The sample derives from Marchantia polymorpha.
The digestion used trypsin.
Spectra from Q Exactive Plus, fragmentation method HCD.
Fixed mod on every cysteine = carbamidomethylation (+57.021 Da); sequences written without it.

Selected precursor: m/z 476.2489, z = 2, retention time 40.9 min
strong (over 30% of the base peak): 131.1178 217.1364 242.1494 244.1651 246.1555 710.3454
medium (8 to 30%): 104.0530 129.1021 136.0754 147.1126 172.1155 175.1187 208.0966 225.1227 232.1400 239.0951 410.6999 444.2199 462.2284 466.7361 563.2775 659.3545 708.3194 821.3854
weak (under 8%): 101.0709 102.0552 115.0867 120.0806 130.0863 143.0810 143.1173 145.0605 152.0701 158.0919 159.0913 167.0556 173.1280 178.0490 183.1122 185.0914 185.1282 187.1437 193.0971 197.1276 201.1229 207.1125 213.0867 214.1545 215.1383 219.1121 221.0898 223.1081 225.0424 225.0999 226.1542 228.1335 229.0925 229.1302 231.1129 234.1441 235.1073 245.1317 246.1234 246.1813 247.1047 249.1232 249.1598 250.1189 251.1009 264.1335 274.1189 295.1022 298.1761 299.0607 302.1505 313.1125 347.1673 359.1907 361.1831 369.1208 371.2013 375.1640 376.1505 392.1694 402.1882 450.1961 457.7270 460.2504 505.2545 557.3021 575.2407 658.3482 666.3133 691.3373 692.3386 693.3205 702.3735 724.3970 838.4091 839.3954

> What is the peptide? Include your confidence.
LQFTTDAR
Certainty: 0.99
Could also be: none found

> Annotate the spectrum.
101.0709: imm Q, 120.0806: imm F, 158.0919: y1-NH3, 175.1187: y1, 214.1545: a2, 223.1081: y4-NH3(2+), 225.1227: b2-NH3, 229.1302: y2-NH3, 231.1129: int FT-H2O, 242.1494: b2, 246.1555: y2, 249.1232: int FT, 347.1673: y6-NH3(2+), 361.1831: y3, 410.6999: y7-H2O(2+), 444.2199: y4-H2O, 462.2284: y4, 563.2775: y5, 692.3386: y6-H2O, 693.3205: y6-NH3, 710.3454: y6, 838.4091: y7